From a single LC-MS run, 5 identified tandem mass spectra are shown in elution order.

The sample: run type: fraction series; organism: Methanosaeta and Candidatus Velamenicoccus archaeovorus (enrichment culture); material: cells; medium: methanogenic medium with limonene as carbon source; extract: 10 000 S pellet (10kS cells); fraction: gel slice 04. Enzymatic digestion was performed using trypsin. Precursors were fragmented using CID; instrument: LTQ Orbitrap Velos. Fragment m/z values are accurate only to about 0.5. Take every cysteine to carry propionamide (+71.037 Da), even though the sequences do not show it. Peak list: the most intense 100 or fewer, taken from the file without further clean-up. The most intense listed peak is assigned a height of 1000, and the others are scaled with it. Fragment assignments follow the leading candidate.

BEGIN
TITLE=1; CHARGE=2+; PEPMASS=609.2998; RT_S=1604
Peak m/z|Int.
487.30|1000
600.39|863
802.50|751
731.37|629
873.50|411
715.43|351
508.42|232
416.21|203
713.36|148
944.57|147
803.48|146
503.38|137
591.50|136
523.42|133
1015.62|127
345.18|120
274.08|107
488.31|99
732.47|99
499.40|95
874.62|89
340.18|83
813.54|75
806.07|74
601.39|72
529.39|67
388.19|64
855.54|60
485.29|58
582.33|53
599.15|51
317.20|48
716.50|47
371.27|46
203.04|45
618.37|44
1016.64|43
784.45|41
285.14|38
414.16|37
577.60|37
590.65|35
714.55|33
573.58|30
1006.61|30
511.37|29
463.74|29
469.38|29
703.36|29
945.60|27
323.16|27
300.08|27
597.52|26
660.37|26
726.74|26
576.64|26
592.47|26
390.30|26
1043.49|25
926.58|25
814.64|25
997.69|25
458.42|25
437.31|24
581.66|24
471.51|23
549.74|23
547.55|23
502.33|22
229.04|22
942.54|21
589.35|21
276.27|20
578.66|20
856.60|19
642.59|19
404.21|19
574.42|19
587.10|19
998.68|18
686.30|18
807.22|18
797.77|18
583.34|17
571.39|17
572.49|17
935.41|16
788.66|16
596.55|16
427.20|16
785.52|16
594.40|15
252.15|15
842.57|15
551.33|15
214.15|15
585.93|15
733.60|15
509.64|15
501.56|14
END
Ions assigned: 276.27 [y2], 390.30 [y3], 487.30 [y4], 715.43 [y6], 802.50 [y7], 873.50 [y8], 437.31 [y8^2], 944.57 [y9], 1015.62 [y10], 508.42 [y10^2], 203.04 [b2], 274.08 [b3], 345.18 [b4], 416.21 [b5], 503.38 [b6], 618.37 [b7], 731.37 [b8], 942.54 [b10], 1043.49 [b11], 469.38 [y4-H2O], 582.33 [y5-H2O], 784.45 [y7-H2O], 855.54 [y8-H2O], 926.58 [y9-H2O], 499.40 [y10-H2O^2], 485.29 [b6-H2O], 713.36 [b8-H2O], 317.20 [a4], 388.19 [a5], 703.36 [a8], 488.31 [y4 M+1], 714.55 [b8-H2O M+1], 716.50 [y6 M+1], 732.47 [b8 M+1], 803.48 [y7 M+1], 856.60 [y8-H2O M+1], 874.62 [y8 M+1], 945.60 [y9 M+1], 1016.64 [y10 M+1]
Match: AMAAASDLPNTR
Estimated probability: 0.99
Observed mass: 1216.585 Da

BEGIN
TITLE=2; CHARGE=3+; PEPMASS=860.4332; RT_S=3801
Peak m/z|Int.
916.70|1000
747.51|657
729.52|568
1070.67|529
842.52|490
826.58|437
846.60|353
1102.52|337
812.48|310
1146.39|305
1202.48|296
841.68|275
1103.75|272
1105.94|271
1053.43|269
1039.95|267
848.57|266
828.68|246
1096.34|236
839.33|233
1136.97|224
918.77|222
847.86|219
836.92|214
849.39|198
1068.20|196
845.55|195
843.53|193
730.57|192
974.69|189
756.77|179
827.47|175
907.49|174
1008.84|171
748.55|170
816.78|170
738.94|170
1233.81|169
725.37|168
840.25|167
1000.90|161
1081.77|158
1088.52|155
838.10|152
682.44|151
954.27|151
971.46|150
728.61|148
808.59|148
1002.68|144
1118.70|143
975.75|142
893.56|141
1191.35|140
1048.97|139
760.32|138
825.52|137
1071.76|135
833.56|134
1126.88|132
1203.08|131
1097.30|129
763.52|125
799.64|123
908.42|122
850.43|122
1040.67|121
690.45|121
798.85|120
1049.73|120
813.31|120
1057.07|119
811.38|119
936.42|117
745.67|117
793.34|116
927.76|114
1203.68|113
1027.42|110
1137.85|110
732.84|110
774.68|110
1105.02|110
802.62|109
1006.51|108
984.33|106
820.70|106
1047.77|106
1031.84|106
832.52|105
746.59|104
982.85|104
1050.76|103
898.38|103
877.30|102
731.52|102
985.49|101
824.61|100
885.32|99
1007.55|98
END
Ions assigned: 690.45 [y6], 747.51 [y7], 846.60 [y8], 974.69 [y9], 1088.52 [y11], 927.76 [y18^2], 826.58 [b8], 1070.67 [b10], 1233.81 [b11], 774.68 [b15^2], 916.70 [b18^2], 1146.39 [b23^2], 748.55 [y7 M+1], 827.47 [b8 M+1], 975.75 [y9 M+1], 1071.76 [b10 M+1]
Match: VGIVLDQTPFYGEAGGQVGDTGEIR picked at isotope +1
Estimated probability: 0.99
Observed mass: 2578.278 Da (M+1 peak)

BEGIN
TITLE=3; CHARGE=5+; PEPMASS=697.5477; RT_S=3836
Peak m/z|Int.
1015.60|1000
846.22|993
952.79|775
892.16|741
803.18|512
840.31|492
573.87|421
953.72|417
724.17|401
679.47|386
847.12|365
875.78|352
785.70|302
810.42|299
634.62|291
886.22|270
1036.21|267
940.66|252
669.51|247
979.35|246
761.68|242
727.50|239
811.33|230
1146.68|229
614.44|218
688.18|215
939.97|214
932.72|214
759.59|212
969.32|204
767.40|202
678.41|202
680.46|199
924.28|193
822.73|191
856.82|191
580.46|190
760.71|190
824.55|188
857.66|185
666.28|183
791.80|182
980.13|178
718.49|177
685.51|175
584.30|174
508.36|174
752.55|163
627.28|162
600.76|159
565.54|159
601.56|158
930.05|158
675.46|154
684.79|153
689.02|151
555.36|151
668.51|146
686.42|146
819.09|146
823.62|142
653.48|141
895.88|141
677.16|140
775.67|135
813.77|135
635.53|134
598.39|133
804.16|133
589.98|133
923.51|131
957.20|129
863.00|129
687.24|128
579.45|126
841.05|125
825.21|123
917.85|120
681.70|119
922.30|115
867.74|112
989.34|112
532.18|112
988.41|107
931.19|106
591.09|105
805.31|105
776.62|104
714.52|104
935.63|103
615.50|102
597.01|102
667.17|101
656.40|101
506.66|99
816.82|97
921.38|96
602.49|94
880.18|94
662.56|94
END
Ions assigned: 579.45 [y5], 935.63 [y8], 803.18 [y15^2], 892.16 [y25^3], 598.39 [b6], 810.42 [b8], 840.31 [b16^2], 875.78 [b17^2], 939.97 [b18^2], 679.47 [b7-H2O], 680.46 [b7-H2O M+1]
Match: LREAGAVLSDVRPEGQAESEGMAGHIQDFLSGR picked at isotope +1
Estimated probability: 0.98
Observed mass: 3482.702 Da (M+1 peak)

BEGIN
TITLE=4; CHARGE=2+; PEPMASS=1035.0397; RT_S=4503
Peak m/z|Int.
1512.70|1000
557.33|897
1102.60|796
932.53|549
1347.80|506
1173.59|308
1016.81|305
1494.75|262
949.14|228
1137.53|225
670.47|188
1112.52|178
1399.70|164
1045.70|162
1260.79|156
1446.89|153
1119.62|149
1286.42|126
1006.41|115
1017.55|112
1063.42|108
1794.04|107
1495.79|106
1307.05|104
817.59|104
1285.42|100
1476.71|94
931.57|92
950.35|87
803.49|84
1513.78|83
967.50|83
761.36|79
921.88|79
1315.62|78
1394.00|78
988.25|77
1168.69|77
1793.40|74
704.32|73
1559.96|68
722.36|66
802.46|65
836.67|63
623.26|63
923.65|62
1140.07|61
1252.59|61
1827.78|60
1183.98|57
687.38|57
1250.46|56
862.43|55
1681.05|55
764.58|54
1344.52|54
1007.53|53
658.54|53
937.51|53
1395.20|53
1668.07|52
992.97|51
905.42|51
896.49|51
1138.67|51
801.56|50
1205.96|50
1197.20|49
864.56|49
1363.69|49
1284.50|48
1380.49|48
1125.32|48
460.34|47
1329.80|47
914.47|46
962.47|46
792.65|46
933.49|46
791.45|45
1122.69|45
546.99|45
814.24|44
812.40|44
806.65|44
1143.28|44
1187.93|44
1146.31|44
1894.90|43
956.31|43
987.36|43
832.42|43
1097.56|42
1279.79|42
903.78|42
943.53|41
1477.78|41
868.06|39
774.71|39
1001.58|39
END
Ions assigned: 460.34 [y4], 557.33 [y5], 670.47 [y6], 817.59 [y7], 932.53 [y8], 1045.70 [y9], 1102.60 [y10], 1173.59 [y11], 1260.79 [y12], 1347.80 [y13], 1446.89 [y14], 1559.96 [y15], 623.26 [b5], 722.36 [b6], 896.49 [b8], 967.50 [b9], 1137.53 [b11], 1252.59 [b12], 1399.70 [b13], 1512.70 [b14], 1681.05 [b16], 1794.04 [b17], 1894.90 [b18], 914.47 [y8-H2O], 1329.80 [y13-H2O], 704.32 [b6-H2O], 791.45 [b7-H2O], 1006.41 [b10-H2O], 1119.62 [b11-H2O], 1494.75 [b14-H2O], 933.49 [y8 M+1], 1138.67 [b11 M+1], 1513.78 [b14 M+1]
Match: NYMTLVSSAGIDFLPAITR
Estimated probability: 0.99
Observed mass: 2068.065 Da

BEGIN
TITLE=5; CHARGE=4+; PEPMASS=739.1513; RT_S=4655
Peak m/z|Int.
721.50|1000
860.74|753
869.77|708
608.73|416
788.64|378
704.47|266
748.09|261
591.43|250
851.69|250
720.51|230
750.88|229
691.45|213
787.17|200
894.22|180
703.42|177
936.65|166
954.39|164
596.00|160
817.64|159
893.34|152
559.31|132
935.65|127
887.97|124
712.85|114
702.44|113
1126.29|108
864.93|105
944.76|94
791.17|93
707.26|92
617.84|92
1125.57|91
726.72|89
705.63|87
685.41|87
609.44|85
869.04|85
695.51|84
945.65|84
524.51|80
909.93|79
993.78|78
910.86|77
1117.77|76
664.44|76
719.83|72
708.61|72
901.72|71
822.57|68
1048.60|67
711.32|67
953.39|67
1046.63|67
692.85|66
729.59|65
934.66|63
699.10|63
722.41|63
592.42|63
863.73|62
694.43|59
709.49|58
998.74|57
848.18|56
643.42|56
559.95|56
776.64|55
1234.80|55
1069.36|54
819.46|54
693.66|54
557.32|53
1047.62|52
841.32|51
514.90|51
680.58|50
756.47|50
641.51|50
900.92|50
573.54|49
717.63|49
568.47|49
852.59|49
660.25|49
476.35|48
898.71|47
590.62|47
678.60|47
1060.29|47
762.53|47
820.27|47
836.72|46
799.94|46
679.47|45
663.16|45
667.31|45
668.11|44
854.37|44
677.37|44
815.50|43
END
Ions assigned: 476.35 [y4], 591.43 [y5], 704.47 [y6], 817.64 [y7], 1046.63 [y9], 787.17 [y14^2], 860.74 [y15^2], 557.32 [b6], 822.57 [b9], 935.65 [b10], 1048.60 [b11], 691.45 [b14^2], 748.09 [b15^2], 1125.57 [b22^2], 592.42 [y5 M+1], 705.63 [y6 M+1], 1047.62 [y9 M+1]
Match: LGAN[+0.9840]EAPPAIISVFLGDQLTQILDTVEK
Estimated probability: 0.90
Observed mass: 2952.576 Da